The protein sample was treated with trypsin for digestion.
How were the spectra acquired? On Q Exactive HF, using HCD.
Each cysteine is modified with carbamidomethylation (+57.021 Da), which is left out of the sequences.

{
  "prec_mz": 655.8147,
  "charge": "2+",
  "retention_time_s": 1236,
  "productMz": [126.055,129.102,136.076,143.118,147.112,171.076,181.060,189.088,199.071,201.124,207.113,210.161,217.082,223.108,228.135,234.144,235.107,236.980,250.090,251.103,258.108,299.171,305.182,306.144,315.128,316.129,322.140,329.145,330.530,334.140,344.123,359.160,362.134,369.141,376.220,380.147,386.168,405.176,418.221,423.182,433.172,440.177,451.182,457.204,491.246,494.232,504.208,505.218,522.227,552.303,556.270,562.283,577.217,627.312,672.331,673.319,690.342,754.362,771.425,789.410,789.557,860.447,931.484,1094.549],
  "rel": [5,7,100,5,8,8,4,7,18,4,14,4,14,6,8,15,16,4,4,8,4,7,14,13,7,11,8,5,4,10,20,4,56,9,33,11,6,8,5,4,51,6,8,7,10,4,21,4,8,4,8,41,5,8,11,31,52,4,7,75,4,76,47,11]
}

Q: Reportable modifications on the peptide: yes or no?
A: No.

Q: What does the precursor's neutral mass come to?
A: 1309.615 Da, calculated as (m/z − 1.00728) × 2.

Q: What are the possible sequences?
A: {"ESYAAVQADAASK": 0.99}

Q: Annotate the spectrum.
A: Imm-Y (136.076); y9 (860.447); y8 (789.410); b3-H2O (362.134); y7 (690.342); b4-H2O (433.172); y10 (931.484); y6 (562.283); y4 (376.220); y7-NH3 (673.319); b5-H2O (504.208); b2-H2O (199.071); internal YA (235.107); y2 (234.144); b2 (217.082); y3 (305.182); internal YA-CO (207.113); internal YAA (306.144); y7-H2O (672.331); b3 (380.147); y11 (1094.549); y5 (491.246); internal SYA (322.140); internal SY (251.103); b4 (451.182); y1 (147.112); internal VQ (228.135); internal QAD (315.128); y1-H2O (129.102); internal AVQ (299.171); a2 (189.088); internal SY-CO (223.108); internal QADA (386.168); internal ADAA (329.145); internal ADA (258.108)

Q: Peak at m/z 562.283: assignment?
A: That's y6 at m/z 562.283, in other words the last 6 residues (ADAASK), charge 1+.